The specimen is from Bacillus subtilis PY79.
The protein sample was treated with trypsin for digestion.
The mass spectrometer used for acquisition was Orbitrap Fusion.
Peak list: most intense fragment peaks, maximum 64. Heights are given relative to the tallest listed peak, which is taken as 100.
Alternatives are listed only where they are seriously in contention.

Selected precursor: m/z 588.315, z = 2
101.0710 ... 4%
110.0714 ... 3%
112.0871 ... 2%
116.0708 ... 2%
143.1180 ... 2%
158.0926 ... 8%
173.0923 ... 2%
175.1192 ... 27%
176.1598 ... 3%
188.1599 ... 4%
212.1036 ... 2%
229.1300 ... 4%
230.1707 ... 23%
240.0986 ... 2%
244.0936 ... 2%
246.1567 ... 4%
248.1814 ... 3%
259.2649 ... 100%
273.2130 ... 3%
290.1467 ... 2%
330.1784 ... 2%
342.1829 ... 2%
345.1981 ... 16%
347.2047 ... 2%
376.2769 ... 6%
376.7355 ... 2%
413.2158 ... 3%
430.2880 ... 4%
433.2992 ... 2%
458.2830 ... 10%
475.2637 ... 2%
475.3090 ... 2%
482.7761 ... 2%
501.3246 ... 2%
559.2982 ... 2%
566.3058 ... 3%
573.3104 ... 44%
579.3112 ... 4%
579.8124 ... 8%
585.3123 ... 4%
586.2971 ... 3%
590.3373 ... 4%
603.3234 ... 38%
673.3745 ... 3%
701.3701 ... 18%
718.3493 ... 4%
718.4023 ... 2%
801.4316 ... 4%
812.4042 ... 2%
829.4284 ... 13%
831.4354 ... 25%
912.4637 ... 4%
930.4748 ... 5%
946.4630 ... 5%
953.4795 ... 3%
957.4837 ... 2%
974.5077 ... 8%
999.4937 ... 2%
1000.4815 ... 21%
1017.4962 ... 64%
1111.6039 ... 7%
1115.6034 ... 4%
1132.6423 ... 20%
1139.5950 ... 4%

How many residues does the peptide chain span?
8 amino acid residues.

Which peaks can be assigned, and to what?
573.31 [b(3)]; 603.32 [y(5)]; 175.12 [y(1)]; 831.44 [y(7)]; 230.17 [cleaved tag]; 701.37 [b(4)]; 345.20 [b(1)]; 829.43 [b(5)]; 458.28 [b(2)]; 158.09 [y(1)-NH3]; 930.47 [b(6)]; 801.43 [a(5)]; 912.46 [b(6)-H2O]; 585.31 [y(5)-H2O]; 229.13 [y(2)-NH3]; 430.29 [a(2)]; 718.35 [y(6)]; 579.31 [p-H2O 2+]; 246.16 [y(2)]; 101.07 [immonium Q]; 586.30 [y(5)-NH3]; 673.37 [a(4)]; 112.09 [immonium R-NH3]; 347.20 [y(3)]; 330.18 [y(3)-NH3]; 475.26 [y(4)]; 244.09 [int. DQ]; 812.40 [b(5)-NH3]; 173.09 [int. TA]

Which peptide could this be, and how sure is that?
(tmt)-DLDQQTAR (0.99)